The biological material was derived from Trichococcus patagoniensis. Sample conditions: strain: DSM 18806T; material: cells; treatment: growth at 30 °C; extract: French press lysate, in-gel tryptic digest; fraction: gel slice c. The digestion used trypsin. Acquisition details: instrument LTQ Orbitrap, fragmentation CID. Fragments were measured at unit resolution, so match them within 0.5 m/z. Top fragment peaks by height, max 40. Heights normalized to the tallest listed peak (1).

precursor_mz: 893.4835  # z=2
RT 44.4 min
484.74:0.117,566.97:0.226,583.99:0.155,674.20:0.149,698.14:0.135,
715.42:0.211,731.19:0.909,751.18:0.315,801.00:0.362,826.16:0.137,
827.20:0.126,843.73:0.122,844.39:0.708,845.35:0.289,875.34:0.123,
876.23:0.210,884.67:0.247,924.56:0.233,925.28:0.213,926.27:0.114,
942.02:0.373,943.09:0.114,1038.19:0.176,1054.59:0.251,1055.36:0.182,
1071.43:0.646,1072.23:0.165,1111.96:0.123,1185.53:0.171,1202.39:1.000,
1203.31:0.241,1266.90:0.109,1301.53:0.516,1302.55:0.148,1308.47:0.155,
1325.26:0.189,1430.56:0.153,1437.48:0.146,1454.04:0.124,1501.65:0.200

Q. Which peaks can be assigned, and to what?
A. 674.20 y(6), 731.19 y(7), 844.39 y(8), 1071.43 y(10), 1202.39 y(11), 1301.53 y(12), 1430.56 y(13), 1501.65 y(14), 751.18 y(14)²⁺, 801.00 y(15)²⁺, 583.99 b(6), 942.02 b(9), 1325.26 b(13), 1185.53 y(11)-NH3, 566.97 b(6)-NH3, 698.14 b(7)-NH3, 925.28 b(9)-NH3, 1308.47 b(13)-NH3, 1437.48 b(14)-NH3, 845.35 y(8)+i, 926.27 b(9)-NH3+i, 943.09 b(9)+i, 1072.23 y(10)+i, 1203.31 y(11)+i, 1302.55 y(12)+i

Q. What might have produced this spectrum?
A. ANVAEVMNIIGNVEGKK
Probability correct: 99%

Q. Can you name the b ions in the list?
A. b6, b9 and b13.